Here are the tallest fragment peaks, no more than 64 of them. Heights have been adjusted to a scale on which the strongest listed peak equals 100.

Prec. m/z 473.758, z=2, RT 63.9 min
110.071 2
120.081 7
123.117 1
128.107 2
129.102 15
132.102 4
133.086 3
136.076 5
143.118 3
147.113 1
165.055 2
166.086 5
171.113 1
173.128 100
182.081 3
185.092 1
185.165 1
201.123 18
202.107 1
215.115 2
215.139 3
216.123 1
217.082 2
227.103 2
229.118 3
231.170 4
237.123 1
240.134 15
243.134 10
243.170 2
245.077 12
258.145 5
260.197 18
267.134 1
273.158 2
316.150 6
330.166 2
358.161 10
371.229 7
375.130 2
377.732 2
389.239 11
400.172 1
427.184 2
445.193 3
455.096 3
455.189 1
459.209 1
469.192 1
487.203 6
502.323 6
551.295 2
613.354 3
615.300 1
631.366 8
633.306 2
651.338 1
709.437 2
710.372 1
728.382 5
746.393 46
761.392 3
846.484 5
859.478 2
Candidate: SLDEIEKL (0.99)
Formula: C41H71N9O16; Source protein: Carbamoyl-phosphate synthase [ammonia], mitochondrial (CPS1, P31327); Protein positions: 863-870; Species: Homo sapiens; Neutral mass: 945.501 Da
Assigned peaks:
- 132.102: y1
- 173.128: a2
- 201.123: b2
- 215.139: internal-EI-CO
- 217.082: internal-DE-CO
- 229.118: internal-LD
- 240.134: internal-EK-H2O
- 243.134: internal-EI
- 243.170: y2-NH3
- 245.077: internal-DE
- 258.145: internal-EK
- 260.197: y2
- 316.150: b3
- 358.161: internal-LDE
- 371.229: y3-H2O
- 389.239: y3
- 427.184: b4-H2O
- 445.193: b4
- 487.203: internal-DEIE
- 502.323: y4
- 613.354: y5-H2O
- 631.366: y5
- 728.382: y6-H2O
- 746.393: y6
- 859.478: y7

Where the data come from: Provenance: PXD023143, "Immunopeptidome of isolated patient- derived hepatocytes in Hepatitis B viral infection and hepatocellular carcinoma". The sample is from Homo sapiens. Sample conditions: extract: HLA-I bound peptides (immunoprecipitation). The peptides were analyzed without enzymatic digestion. Mass spectrometer Orbitrap Fusion Lumos, fragmentation HCD.